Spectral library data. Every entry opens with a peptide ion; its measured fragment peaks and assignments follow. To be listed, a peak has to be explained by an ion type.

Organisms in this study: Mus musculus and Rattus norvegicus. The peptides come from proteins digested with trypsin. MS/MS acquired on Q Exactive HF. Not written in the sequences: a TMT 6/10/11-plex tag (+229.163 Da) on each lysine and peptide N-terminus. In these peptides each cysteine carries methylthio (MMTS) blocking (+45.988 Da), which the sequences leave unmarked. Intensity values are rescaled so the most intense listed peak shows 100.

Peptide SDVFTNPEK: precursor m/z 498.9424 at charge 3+
120.080,62 Imm-F
230.169,88 whole tag
301.687,28 y3 2+
317.200,19 b1
376.274,63 y1
432.226,100 b2
487.305,17 y2-H2O
503.300,12 a3
505.315,45 y2
531.295,57 b3
602.366,48 y3
650.368,8 a4
678.363,26 b4
761.399,12 b5-H2O
779.411,9 b5
893.450,10 b6
How sure: 99%

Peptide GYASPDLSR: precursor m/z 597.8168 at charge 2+
112.086,6 Imm-R-NH3
136.075,25 Imm-Y
158.091,13 y1-NH3
175.118,29 y1
185.091,9 int(SP)
201.122,5 int(LS)
213.086,26 int(PD)
230.169,100 whole tag
245.123,14 y2-NH3
287.189,13 b1
300.117,7 int(SPD)
375.233,54 y3
422.257,15 a2
450.253,16 b2
521.289,17 b3
580.325,5 a4
588.808,10 precursor-H2O 2+
608.320,17 b4
820.399,42 b6
How sure: 99%

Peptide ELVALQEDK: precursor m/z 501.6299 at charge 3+
230.169,100 whole tag
331.216,14 a1
359.210,48 b1
365.699,6 y4-H2O 2+
376.273,49 y1
431.244,6 y5 2+
444.299,11 a2
472.293,47 b2
491.300,24 y2
543.367,9 a3
571.362,54 b3
602.335,6 y3-H2O
614.406,6 a4
620.342,28 y3
642.398,76 b4
731.373,13 y4-NH3
748.399,10 y4
755.483,15 b5
How sure: 99%

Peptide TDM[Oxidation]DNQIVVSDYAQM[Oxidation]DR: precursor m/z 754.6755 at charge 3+
136.075,31 Imm-Y
175.118,55 y1
230.169,88 whole tag
366.128,9 int(SDY)
446.242,100 b2
593.278,34 b3
636.275,19 y5
644.307,33 b4-CH4SO
708.304,19 b4
735.341,29 y6-CH4SO
799.337,20 y6
822.347,27 b5
850.365,9 y7-CH4SO
922.409,8 a6
937.398,35 y8-CH4SO
950.402,84 b6
1001.395,28 y8
1036.463,22 y9-CH4SO
1063.486,18 b7
1100.463,34 y9
1135.534,24 y10-CH4SO
1199.528,18 y10
1200.534,21 y10 13C
How sure: 99%